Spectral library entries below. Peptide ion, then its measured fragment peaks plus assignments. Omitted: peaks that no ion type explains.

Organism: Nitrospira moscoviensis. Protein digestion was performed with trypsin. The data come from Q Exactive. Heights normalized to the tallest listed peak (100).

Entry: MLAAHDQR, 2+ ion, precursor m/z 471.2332
pic 86.097 / 100 (imm L/I); pic 104.053 / 43 (imm M); pic 110.071 / 15 (imm H); pic 112.087 / 4 (imm R-NH3); pic 175.118 / 14 (y1)
pic 217.136 / 88 (a2); pic 278.135 / 23 (y4++); pic 280.139 / 4 (internal AAH); pic 285.165 / 5 (y2-H2O); pic 286.150 / 4 (y2-NH3)
pic 303.176 / 74 (y2); pic 313.652 / 13 (y5++); pic 316.168 / 11 (b3); pic 349.171 / 17 (y6++); pic 395.167 / 7 (internal AAHD)
pic 405.714 / 5 (y7++); pic 418.201 / 9 (y3); pic 555.260 / 15 (y4); pic 626.295 / 14 (y5); pic 680.308 / 4 (y6-NH3)
pic 697.334 / 38 (y6); pic 810.412 / 5 (y7)
How sure: 99%